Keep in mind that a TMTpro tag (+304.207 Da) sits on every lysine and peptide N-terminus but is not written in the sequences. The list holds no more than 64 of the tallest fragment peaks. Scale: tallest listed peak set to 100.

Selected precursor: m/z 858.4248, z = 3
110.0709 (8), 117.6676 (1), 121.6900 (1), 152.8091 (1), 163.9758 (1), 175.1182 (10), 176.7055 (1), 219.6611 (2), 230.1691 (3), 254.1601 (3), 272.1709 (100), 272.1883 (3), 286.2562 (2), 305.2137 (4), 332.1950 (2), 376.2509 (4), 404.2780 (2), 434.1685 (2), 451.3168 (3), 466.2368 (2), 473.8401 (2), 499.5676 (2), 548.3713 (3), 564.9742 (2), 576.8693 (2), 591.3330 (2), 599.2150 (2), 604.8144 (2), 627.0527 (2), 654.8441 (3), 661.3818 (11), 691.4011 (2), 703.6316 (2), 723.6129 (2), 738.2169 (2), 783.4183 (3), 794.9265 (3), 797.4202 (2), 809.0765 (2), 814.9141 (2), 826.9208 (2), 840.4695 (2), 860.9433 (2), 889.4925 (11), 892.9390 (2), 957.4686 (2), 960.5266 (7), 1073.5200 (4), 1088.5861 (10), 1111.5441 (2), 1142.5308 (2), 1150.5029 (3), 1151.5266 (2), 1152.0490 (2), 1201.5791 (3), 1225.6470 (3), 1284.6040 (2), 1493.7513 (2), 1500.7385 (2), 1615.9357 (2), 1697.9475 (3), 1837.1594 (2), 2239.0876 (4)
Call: ALGDIDAQHM[+15.9949]QGVQETATDPR (99%)
Modified residues: oxidation on M10
Elemental formula: C100[13C]7H174N30[15N]2O39S
Error: +0.5 ppm
Matched intensity: 65%
Bond coverage: 12 of 20
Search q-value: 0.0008
Observed mass: 2572.253 Da
Order taken from the database: L2-D4, I5-D6, G12-Q14, T16-D19
What each peak is:
- immonium H, 110.07
- y1, 175.12
- y2-H2O, 254.16
- y2, 272.17
- cleaved tag, 305.21
- b1, 376.25
- b9-NH3++, 604.81
- b4, 661.38
- b6, 889.49
- b14++, 892.94
- b15++, 957.47
- b7, 960.53
- y10, 1073.52
- b8, 1088.59
- y11, 1201.58
- b9, 1225.65
- b11, 1500.74

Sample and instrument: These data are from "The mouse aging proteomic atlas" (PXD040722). Sample from Mus musculus. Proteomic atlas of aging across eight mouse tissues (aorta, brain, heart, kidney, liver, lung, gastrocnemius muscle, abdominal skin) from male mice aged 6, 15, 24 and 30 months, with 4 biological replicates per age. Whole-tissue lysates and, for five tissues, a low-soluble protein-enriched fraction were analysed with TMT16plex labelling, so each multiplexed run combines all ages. Experimental condition: strain: C57BL/6J; genotype: wild type; mixed in run: ages 6, 15, 24 and 30 months. Proteolytic enzyme: trypsin. Spectra were acquired on Orbitrap Fusion Lumos.